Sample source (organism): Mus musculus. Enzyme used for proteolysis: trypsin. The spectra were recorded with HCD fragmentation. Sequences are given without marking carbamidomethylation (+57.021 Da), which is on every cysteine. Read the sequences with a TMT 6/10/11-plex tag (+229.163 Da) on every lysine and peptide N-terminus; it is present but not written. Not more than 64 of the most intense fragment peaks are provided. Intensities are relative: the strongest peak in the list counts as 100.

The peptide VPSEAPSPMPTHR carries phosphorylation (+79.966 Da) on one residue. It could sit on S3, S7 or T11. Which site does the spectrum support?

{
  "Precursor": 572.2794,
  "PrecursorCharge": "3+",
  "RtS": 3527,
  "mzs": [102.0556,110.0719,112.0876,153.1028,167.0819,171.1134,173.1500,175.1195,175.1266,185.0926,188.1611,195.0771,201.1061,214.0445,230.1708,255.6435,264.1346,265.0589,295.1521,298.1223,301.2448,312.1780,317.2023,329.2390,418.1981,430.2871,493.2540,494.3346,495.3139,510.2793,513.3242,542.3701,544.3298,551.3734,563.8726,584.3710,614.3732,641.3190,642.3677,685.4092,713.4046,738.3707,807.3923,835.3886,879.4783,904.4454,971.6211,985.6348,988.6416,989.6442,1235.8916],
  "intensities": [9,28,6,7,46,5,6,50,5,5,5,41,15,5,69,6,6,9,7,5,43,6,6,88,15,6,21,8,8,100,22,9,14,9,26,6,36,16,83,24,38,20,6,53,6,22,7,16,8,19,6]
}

The ion evidence from b3 at 513.3242, b4 at 642.3677 and b5 at 713.4046 matches a modified S7 and not a modification on S3. y4 at 510.2793, y5 at 641.3190 and y6 at 738.3707: consistent with S7, not with T11. Site assignment: S7 (VPSEAPS[Phospho]PMPTHR).

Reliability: 0.99
Peaks accounted for: 102.06 Imm-E; 110.07 Imm-H; 112.09 Imm-R-17; 167.08 int. PS-18; 175.12 y1; 185.09 int. PS; 230.17 intact tag; 255.64 y4(2+); 265.06 int. PS[Phospho]; 295.15 y2-17; 301.24 a1; 312.18 y2; 329.24 b1; 493.25 y4-17; 495.31 b3-18; 510.28 y4; 513.32 b3; 614.37 a4; 641.32 y5; 642.37 b4; 685.41 a5; 713.40 b5; 738.37 y6; 807.39 y7-98; 879.48 b7-98; 904.45 y8-98